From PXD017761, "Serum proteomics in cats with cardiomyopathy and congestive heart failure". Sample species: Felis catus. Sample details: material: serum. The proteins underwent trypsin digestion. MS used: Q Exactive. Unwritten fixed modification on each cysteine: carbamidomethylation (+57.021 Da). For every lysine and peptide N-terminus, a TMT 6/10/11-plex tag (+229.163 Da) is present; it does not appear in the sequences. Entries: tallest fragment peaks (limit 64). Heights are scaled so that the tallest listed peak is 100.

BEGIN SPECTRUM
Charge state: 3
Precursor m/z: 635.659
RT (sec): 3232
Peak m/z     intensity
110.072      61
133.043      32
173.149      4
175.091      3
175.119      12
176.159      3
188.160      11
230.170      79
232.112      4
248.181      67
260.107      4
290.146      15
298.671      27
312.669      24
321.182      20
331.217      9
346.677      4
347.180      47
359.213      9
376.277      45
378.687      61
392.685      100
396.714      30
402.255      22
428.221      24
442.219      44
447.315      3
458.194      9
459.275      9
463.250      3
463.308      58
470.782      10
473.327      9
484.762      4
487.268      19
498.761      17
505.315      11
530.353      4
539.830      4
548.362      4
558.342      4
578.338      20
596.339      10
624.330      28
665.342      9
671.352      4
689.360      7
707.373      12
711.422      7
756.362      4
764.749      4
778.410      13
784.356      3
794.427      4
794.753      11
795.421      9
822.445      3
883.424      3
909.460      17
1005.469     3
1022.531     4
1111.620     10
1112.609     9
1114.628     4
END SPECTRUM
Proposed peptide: EQHCVIMAEN[+0.9840]SK
Confidence: 99%
Runners-up: n/a
Matched intensity: 56%
Backbone bonds with an ion: 11 of 11
Protein: Plasminogen (PLG, A0ABI7ZLQ3)
Measured neutral mass: 1903.955 Da
Peak annotations: 110.072 Imm-H; 133.043 Imm-C(cam); 230.170 whole tag; 232.112 int CV-CO; 260.107 int CV; 312.669 b3++; 331.217 a1; 359.213 b1; 376.277 y1; 392.685 b4++; 442.219 b5++; 459.275 a2; 463.308 y2; 487.268 b2; 498.761 b6++; 578.338 y3; 596.339 a3; 624.330 b3; 689.360 y4-H2O; 707.373 y4; 756.362 a4; 778.410 y5; 784.356 b4; 883.424 b5; 909.460 y6; 1022.531 y7